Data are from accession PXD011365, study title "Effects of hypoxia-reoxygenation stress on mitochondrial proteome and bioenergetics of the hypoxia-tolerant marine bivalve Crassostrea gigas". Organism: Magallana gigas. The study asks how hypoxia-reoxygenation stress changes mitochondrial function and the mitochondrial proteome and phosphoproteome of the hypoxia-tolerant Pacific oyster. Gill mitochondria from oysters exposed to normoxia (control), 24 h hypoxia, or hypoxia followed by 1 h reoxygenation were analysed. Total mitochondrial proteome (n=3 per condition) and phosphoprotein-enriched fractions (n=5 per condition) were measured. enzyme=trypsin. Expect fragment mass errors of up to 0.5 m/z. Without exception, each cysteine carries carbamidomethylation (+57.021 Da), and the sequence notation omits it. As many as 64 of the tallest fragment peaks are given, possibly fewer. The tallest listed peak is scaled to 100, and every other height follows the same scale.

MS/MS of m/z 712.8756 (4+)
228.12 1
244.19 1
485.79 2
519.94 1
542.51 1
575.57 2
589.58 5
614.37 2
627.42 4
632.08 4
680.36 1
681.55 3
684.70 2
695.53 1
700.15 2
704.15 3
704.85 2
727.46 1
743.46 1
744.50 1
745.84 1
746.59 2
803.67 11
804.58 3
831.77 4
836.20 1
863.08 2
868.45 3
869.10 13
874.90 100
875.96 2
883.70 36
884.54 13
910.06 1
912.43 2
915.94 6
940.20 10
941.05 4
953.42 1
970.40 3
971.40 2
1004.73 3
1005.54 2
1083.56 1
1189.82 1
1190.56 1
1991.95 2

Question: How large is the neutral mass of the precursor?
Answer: Subtract 1.00728 from the m/z and multiply the result by 4: 2847.473 Da.

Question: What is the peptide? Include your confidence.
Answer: NIEKELNELCDEVISLLDNHLLPK
Conf.: 0.99
Also possible: -

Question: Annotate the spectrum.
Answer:
mz,ion
244.19,y(2)
632.08,y(11)^2
681.55,y(12)^2
803.67,y(14)^2
883.70,y(15)^2
940.20,y(16)^2
627.42,y(16)^3
1004.73,y(17)^2
228.12,b(2)
970.40,b(8)
485.79,b(8)^2
1083.56,b(9)
869.10,b(22)^3 or y(22)-NH3^3
971.40,b(8) M+1

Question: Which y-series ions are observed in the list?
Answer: y2, y11, y12, y14, y15, y16 and y17.